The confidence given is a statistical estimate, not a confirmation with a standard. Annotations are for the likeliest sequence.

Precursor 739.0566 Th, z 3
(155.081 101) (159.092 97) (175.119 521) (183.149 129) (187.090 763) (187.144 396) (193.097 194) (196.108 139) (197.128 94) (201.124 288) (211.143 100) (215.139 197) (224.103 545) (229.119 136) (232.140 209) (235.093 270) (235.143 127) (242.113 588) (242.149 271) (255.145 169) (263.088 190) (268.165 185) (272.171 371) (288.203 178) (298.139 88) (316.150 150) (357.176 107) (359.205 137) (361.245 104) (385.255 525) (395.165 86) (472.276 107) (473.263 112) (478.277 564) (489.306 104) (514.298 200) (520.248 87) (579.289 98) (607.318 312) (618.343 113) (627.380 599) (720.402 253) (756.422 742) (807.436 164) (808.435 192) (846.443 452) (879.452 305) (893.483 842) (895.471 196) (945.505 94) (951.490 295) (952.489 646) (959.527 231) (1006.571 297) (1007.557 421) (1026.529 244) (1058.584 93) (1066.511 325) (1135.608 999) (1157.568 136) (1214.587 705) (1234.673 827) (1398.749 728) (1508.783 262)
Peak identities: 879.452: y8; 1026.529: y9; 959.527: b9; 268.165: b3; 1157.568: y10; 183.149: a2; 618.343: y5; 472.276: y4-NH3; 361.245: y3; 489.306: y4; 211.143: b2; 579.289: y10++; 1058.584: b10
What it could be:
  LPGLIAHQEVMFGGFEQTLK [90%]
Formula: C102H159N25O28S
Backbone bonds with an ion: 9 of 19
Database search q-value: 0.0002
From protein: 4-hydroxy-tetrahydrodipicolinate reductase (dapB, A0A0B6AVA7)
Residues: 210-229
Measured neutral mass: 2214.148 Da
Order taken from the database: L1-P2, L4-E9, G13-F15, T18-K20
Further peaks fit a co-eluting peptide: MMFDGSSIEGFVR/2 at m/z 738.34, with 175.119: y1; 263.088: b2; 478.277: y4; 607.318: y5; 720.402: y6; 807.436: y7; 951.490: y9; 1066.511: y10

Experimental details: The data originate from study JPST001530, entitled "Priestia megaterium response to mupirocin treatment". Derived from Priestia megaterium NBRC 15308 = ATCC 14581. Recorded for this sample: strain: NBRC 15308 (ATCC 14581). Proteolysis: trypsin. Acquisition was done on Q Exactive.